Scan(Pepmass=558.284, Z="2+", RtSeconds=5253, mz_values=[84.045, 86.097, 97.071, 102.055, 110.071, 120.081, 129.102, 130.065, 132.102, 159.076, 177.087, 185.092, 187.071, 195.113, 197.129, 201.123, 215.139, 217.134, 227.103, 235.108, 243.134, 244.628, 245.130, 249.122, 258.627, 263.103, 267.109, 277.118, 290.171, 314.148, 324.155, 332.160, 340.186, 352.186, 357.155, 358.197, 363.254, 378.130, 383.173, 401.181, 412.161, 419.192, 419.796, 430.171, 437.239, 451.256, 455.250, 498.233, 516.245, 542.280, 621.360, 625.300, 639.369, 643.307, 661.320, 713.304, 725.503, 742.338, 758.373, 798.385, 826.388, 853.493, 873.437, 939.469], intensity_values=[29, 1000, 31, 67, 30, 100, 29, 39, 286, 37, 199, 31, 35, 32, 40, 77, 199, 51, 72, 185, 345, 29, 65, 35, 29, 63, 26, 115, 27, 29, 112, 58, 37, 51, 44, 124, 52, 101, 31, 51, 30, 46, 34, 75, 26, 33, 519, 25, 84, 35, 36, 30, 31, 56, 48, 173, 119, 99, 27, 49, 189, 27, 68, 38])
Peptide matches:
1. IEPFSSPPEL (confidence 99%)
Chemical formula: C52H78N10O17
Cleavages seen: 6 of 9
Protein's organism: Homo sapiens
Observed mass: 1114.553 Da
Residues the ladder does not order: I1-E2, F4-S5, P8-E9
Marked peaks: immonium E-H2O (84.045) | immonium L/I (86.097) | immonium E (102.055) | immonium F (120.081) | y1 (132.102) | int. SP (185.092) | int. PP (195.113) | a2 (215.139) | int. PF-CO (217.134) | int. EP (227.103) | int. FS (235.108) | b2 (243.134) | int. PF (245.130) | int. PFS-H2O (314.148) | int. PPE (324.155) | int. PFS (332.160) | b3 (340.186) | y3 (358.197) | int. PFSS (419.192) | y4-H2O (437.239) | y4 (455.250) | int. PFSSP (516.245) | y5 (542.280) | b6-H2O (643.307) | b6 (661.320) | b7 (758.373) | y8 (873.437)

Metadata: Organism(s): Homo sapiens. Recorded for this sample: strain: HMy2.C1R transfected with HLA-B*40:02; material: B lymphoblastoid cells; extract: HLA class I-bound peptides (W6/32 immunoaffinity, acid elution). Note that the peptides were measured with no protease digestion. Run on Q Exactive, fragmented with HCD.